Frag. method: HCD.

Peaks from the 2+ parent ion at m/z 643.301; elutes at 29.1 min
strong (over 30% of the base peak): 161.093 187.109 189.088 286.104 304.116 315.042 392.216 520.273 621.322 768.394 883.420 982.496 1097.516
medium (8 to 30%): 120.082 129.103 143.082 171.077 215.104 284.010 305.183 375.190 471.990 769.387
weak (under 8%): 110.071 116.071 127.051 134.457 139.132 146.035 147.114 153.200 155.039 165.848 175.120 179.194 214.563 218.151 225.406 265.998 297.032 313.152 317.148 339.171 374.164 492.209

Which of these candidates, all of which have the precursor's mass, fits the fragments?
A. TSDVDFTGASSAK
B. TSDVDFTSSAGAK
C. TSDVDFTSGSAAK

Candidate A, TSDVDFTGASSAK. Series b and y, matched ions: 12 for A, 10 for B and 10 for C.

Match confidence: confident, 99%
Peak identities:
* 147.114 = y1
* 218.151 = y2
* 305.183 = y3
* 392.216 = y4
* 520.273 = y6
* 621.322 = y7
* 768.394 = y8
* 883.420 = y9
* 982.496 = y10
* 1097.516 = y11
* 189.088 = b2
* 304.116 = b3
* 129.103 = y1-H2O
* 375.190 = y4-NH3
* 171.077 = b2-H2O
* 286.104 = b3-H2O
* 161.093 = a2
* 187.109 = int DV-CO
* 215.104 = int DV
* 317.148 = int TGAS
* 120.082 = imm. F